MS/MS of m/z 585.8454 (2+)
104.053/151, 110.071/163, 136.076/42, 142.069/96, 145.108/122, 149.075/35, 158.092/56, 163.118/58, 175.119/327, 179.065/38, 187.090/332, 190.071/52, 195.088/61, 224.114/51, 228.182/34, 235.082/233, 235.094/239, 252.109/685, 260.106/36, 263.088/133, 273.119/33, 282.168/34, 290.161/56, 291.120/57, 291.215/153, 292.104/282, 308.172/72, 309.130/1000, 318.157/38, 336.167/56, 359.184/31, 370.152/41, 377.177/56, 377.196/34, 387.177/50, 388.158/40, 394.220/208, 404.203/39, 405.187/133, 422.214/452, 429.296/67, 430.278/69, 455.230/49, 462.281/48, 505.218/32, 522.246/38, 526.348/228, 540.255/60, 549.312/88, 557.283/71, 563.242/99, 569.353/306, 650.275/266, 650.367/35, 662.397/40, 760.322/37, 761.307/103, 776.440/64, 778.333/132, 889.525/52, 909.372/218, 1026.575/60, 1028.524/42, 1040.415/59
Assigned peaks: 110.07 H immonium, 145.11 whole tag, 282.17 b1, 291.22 y1, 462.28 y3, 549.31 y4, 662.40 y5, 776.44 y6, 889.53 y7
Match: [iTRAQ4plex]-HLNLSGNK[iTRAQ4plex]
Chance of being right: 0.90
Mods: an iTRAQ 4-plex tag on the N-terminus and an iTRAQ 4-plex tag on K8; Molecular formula: C45[13C]6H87N15[15N]2O14; Precursor error: +0.2 ppm; Explained intensity: 9%; Cleavages seen: 6 of 7; Order not fixed by the main ion series: G6-N7

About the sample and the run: The biological material was derived from Mus musculus. Proteins were subjected to digestion with trypsin. Acquisition was done on Q Exactive.